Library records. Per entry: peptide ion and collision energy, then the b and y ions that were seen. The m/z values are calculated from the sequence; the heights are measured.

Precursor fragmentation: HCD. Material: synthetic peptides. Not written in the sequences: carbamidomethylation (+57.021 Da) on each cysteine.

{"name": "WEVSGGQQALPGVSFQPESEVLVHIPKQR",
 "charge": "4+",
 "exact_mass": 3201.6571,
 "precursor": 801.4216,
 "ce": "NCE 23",
 "peaks": {"175.119": [0.01, "y1"],"303.178": [0.01, "y2"],"316.129": [0.09, "b2"],"389.738": [0.01, "y6^2+"],"415.198": [0.06, "b3"],"439.272": [0.01, "y7^2+"],"495.814": [0.01, "y8^2+"],"502.230": [0.02, "b4"],"511.291": [0.06, "y13^3+"],"528.325": [0.06, "y4"],"545.348": [0.01, "y9^2+"],"553.977": [0.01, "y14^3+"],"559.251": [0.01, "b5"],"603.000": [0.01, "y15^3+"],"632.011": [0.01, "y16^3+"],"653.385": [0.01, "y11^2+"],"665.034": [0.01, "y17^3+"],"716.392": [1.00, "y19^3+"],"717.907": [0.01, "y12^2+"],"744.331": [0.03, "b7"],"754.086": [0.08, "y20^3+"],"766.433": [0.34, "y13^2+"],"778.468": [0.02, "y6"],"830.462": [0.07, "y14^2+"],"872.390": [0.06, "b8"],"877.537": [0.01, "y7"],"903.997": [0.07, "y15^2+"],"930.163": [0.01, "y26^3+"],"943.427": [0.24, "b9"],"947.513": [0.12, "y16^2+"],"963.186": [0.01, "y27^3+"],"997.047": [0.02, "y17^2+"],"1025.558": [0.05, "y18^2+"],"1056.511": [0.19, "b10"],"1074.084": [0.82, "y19^2+"],"1130.626": [0.02, "y20^2+"],"1166.145": [0.01, "y21^2+"],"1210.585": [0.01, "b12"],"1309.654": [0.01, "b13"],"1396.686": [0.01, "b14"],"1531.859": [0.01, "y13"],"1543.754": [0.01, "b15"]}}

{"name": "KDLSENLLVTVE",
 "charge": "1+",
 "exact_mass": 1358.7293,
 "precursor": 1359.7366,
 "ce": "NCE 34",
 "peaks": {"244.129": [0.15, "b2"],"247.129": [0.02, "y2"],"348.177": [0.02, "y3"],"357.213": [0.24, "b3"],"573.288": [0.29, "b5"],"687.331": [0.35, "b6"],"800.415": [0.89, "b7"],"913.499": [1.00, "b8"],"1012.567": [0.85, "b9"],"1113.615": [0.22, "b10"],"1212.683": [0.13, "b11"]}}

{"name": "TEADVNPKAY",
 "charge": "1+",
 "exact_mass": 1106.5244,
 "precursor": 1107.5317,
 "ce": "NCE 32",
 "peaks": {"231.098": [0.16, "b2"],"302.135": [0.08, "b3"],"381.213": [0.17, "y3"],"417.162": [0.36, "b4"],"478.266": [1.00, "y4"],"516.230": [0.17, "b5"],"592.309": [0.18, "y5"],"630.273": [0.12, "b6"],"691.377": [0.08, "y6"],"727.326": [0.05, "b7"],"877.441": [0.09, "y8"],"926.458": [0.30, "b9"]}}

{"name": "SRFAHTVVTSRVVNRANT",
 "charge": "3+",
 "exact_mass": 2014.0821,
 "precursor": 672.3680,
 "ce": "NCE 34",
 "peaks": {"120.066": [0.81, "y1"],"244.140": [0.30, "b2"],"300.156": [0.52, "b5^2+"],"350.680": [1.00, "b6^2+"],"391.209": [0.45, "b3"],"400.214": [0.62, "b7^2+"],"449.748": [0.33, "b8^2+"],"621.839": [0.30, "b11^2+"],"658.376": [0.71, "y12^2+"],"674.358": [0.38, "y6"],"708.900": [0.48, "y13^2+"],"773.426": [0.41, "y7"],"777.429": [0.38, "y14^2+"],"777.929": [0.55, "b14^2+"],"799.421": [0.34, "b7"],"812.948": [0.34, "y15^2+"],"886.482": [0.76, "y16^2+"],"999.537": [0.37, "b9"]}}

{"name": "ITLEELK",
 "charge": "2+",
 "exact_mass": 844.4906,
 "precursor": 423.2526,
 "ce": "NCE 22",
 "peaks": {"147.113": [0.04, "y1"],"215.139": [0.61, "b2"],"260.197": [0.12, "y2"],"316.187": [0.04, "y5^2+"],"328.223": [0.01, "b3"],"366.711": [0.04, "y6^2+"],"389.239": [0.04, "y3"],"457.266": [0.02, "b4"],"518.282": [0.16, "y4"],"586.308": [0.02, "b5"],"631.366": [1.00, "y5"],"699.392": [0.01, "b6"],"732.414": [0.76, "y6"]}}

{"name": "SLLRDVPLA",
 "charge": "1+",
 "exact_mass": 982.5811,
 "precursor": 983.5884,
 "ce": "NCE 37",
 "peaks": {"201.123": [0.43, "b2"],"300.192": [0.45, "y3"],"314.207": [0.17, "b3"],"470.309": [0.24, "b4"],"585.336": [1.00, "b5"],"670.388": [0.11, "y6"],"684.404": [0.21, "b6"],"894.541": [0.09, "b8"]}}

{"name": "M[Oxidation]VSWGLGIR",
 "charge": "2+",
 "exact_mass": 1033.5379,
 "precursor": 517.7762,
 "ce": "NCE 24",
 "peaks": {"175.119": [0.04, "y1"],"247.111": [0.41, "b2"],"288.203": [0.01, "y2"],"334.143": [0.14, "b3"],"345.224": [0.14, "y3"],"351.208": [0.01, "y6^2+"],"394.724": [0.01, "y7^2+"],"458.309": [0.05, "y4"],"515.330": [0.29, "y5"],"520.222": [0.02, "b4"],"577.244": [0.01, "b5"],"690.328": [0.02, "b6"],"701.409": [0.29, "y6"],"747.349": [0.01, "b7"],"788.441": [1.00, "y7"],"860.433": [0.01, "b8"],"887.510": [0.06, "y8"]}}

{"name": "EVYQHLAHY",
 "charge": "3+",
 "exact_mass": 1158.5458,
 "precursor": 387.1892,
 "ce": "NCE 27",
 "peaks": {"182.081": [0.27, "y1"],"229.118": [0.02, "b2"],"319.140": [0.28, "y2"],"320.664": [0.37, "y5^2+"],"384.693": [0.23, "y6^2+"],"390.177": [0.25, "y3"],"466.225": [1.00, "y7^2+"],"503.261": [0.24, "y4"],"515.759": [0.07, "y8^2+"],"640.320": [0.64, "y5"],"768.379": [0.07, "y6"]}}

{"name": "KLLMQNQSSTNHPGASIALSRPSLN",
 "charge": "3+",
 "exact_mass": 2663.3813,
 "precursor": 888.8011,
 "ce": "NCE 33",
 "peaks": {"133.061": [0.18, "y1"],"242.186": [0.25, "b2"],"246.145": [0.05, "y2"],"337.185": [0.03, "y6^2+"],"355.270": [0.33, "b3"],"428.739": [0.02, "b7^2+"],"430.230": [0.21, "y4"],"486.311": [0.16, "b4"],"586.331": [0.09, "y5"],"614.369": [0.10, "b5"],"641.859": [0.33, "y13^2+"],"673.363": [0.30, "y6"],"691.846": [0.24, "b12^2+"],"710.389": [0.13, "y14^2+"],"728.412": [0.07, "b6"],"740.372": [0.04, "b13^2+"],"767.410": [0.03, "y15^2+"],"768.883": [0.08, "b14^2+"],"786.447": [0.29, "y7"],"804.402": [0.09, "b15^2+"],"817.934": [0.04, "y16^2+"],"847.918": [0.05, "b16^2+"],"856.471": [0.09, "b7"],"857.484": [0.66, "y8"],"861.450": [0.08, "y17^2+"],"904.460": [0.03, "b17^2+"],"904.966": [0.13, "y18^2+"],"939.978": [0.05, "b18^2+"],"943.503": [0.05, "b8"],"968.995": [0.06, "y19^2+"],"970.568": [0.16, "y9"],"996.520": [0.03, "b19^2+"],"1026.017": [0.12, "y20^2+"],"1030.535": [0.04, "b9"],"1057.600": [0.27, "y10"],"1090.046": [0.12, "y21^2+"],"1128.637": [0.11, "y11"],"1131.583": [0.05, "b10"],"1155.566": [0.15, "y22^2+"],"1185.659": [0.23, "y12"],"1212.108": [0.12, "y23^2+"],"1245.626": [0.19, "b11"],"1266.671": [0.16, "b24^2+"],"1282.711": [1.00, "y13"],"1382.685": [0.08, "b12"]}}

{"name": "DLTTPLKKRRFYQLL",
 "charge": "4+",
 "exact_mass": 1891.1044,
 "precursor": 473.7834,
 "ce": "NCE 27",
 "peaks": {"132.102": [0.38, "y1"],"229.118": [0.26, "b2"],"245.186": [0.05, "y2"],"330.166": [0.02, "b3"],"487.973": [0.48, "y11^3+"],"507.296": [0.02, "b12^3+"],"521.656": [0.15, "y12^3+"],"549.982": [0.32, "b13^3+"],"555.338": [0.85, "y13^3+"],"562.340": [0.10, "y8^2+"],"587.677": [0.32, "b14^3+"],"593.033": [0.07, "y14^3+"],"626.388": [0.04, "y9^2+"],"682.930": [0.03, "y10^2+"],"731.456": [1.00, "y11^2+"],"781.980": [0.05, "y12^2+"],"824.470": [0.04, "b13^2+"]}}